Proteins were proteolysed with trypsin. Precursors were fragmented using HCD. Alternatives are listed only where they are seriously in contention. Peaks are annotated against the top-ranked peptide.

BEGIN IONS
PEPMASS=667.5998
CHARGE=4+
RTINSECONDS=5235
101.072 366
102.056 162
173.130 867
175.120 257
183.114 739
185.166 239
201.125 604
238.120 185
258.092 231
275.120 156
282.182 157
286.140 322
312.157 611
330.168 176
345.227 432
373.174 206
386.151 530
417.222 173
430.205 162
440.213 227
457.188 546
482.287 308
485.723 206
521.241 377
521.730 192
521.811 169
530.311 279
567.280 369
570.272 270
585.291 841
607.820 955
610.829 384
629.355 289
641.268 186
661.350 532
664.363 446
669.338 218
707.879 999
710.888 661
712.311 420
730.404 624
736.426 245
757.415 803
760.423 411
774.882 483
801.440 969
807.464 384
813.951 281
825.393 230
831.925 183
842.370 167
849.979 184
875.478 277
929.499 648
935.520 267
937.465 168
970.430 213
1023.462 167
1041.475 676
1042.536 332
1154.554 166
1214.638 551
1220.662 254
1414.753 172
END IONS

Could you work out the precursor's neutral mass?
By the relation M = (m/z − 1.00728) × 4, M is 2666.370 Da.

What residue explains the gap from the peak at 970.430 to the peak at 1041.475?
gap=71.045; residue=alanine (A); residue mass=71.037

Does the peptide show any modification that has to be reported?
Yes, the peptide carries carbamidomethylation on C8.

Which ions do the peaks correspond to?
101.072 immonium Q | 102.056 immonium E | 173.130 a2 | 175.120 y1 | 183.114 b2-H2O | 201.125 b2 | 258.092 int PC(+57.02) | 286.140 int IGD | 312.157 b3-H2O | 330.168 b3 | 345.227 y3 | 373.174 int SIGD | 386.151 int PC(+57.02)Q | 457.188 int APC(+57.02)Q | 482.287 y4 | 567.280 b6-H2O | 570.272 int PC(+57.02)QAL | 585.291 b6 | 607.820 y11++ | 629.355 y5 | 664.363 y12++ | 669.338 int PC(+57.02)QALV | 707.879 y13++ | 730.404 y6 | 757.415 y14++ | 801.440 y7 | 813.951 y15++ | 842.370 b8 | 929.499 y8 | 970.430 b9 | 1023.462 b10-H2O | 1041.475 b10 | 1154.554 b11 | 1214.638 y11 | 1414.753 y13

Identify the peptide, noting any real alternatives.
VTEPSAPC(+57.02)QALVSIGDLQATFHGIR - 99%

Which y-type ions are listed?
y1, y3, y4, y5, y6, y7, y8, y11, y12, y13, y14 and y15.

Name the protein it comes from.
Serine/threonine-protein phosphatase 6 regulatory subunit 1 (PPP6R1, Q9UPN7), residues 788 to 812.

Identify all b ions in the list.
b2, b3, b6, b8, b9, b10 and b11.